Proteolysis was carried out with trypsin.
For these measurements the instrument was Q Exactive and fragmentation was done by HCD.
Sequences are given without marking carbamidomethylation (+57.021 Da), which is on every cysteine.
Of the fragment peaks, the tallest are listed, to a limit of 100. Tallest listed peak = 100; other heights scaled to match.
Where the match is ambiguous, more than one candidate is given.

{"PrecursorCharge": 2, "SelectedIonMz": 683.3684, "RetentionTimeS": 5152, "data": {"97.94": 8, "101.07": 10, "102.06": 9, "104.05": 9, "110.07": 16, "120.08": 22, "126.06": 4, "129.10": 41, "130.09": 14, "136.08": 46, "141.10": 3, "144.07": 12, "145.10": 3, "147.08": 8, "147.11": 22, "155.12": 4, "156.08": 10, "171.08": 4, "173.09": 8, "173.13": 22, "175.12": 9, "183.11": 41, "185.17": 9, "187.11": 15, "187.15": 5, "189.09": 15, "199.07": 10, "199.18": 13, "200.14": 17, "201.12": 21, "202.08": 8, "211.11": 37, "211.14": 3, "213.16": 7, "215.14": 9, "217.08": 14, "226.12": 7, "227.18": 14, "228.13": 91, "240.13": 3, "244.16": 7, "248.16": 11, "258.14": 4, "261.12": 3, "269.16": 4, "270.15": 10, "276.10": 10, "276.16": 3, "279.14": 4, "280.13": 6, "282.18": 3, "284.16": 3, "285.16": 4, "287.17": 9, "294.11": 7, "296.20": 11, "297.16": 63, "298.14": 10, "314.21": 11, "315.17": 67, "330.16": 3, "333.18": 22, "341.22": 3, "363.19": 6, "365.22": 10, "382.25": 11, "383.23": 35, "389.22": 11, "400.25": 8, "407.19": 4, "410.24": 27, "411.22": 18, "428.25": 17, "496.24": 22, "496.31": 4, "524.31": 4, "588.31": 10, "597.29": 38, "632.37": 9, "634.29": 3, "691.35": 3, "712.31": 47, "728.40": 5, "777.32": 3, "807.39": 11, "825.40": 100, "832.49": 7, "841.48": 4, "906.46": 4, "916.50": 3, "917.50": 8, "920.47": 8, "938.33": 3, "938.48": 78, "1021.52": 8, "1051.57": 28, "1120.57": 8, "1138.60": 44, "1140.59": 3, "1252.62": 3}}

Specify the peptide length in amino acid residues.
Residue count: 12.

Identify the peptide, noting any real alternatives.
LNSLILDTYGEK 99%

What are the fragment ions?
y7 (825.40), b2 (228.13), y8 (938.48), b3 (315.17), b3-H2O (297.16), y6 (712.31), imm Y (136.08), y10 (1138.60), y1-H2O (129.10), int. SL-H2O (183.11), y5 (597.29), b2-NH3 (211.11), y9 (1051.57), b4-H2O (410.24), y1 (147.11), y4 (496.24), y3 (333.18), int. SL-CO (173.13), int. SL (201.12), b4-NH3 (411.22), b4 (428.25), a2 (200.14), int. DT-CO (189.09), y1-NH3 (130.09), int. LI (227.18), int. DT (217.08), int. LI-CO (199.18), y7-H2O (807.39), int. SLI-H2O (296.20), int. SLI (314.21), int. DT-H2O (199.07), b3-NH3 (298.14), imm E (102.06), a3 (287.17), int. NS (202.08), y8-H2O (920.47), a4 (400.25), y2-H2O (258.14), b5-NH3 (524.31), y2 (276.16), int. LDT (330.16)

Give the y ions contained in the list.
y1, y2, y3, y4, y5, y6, y7, y8, y9 and y10.

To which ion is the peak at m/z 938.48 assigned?
m/z 938.48 is assigned as y8, that is, the last 8 residues (ILDTYGEK), charge 1+.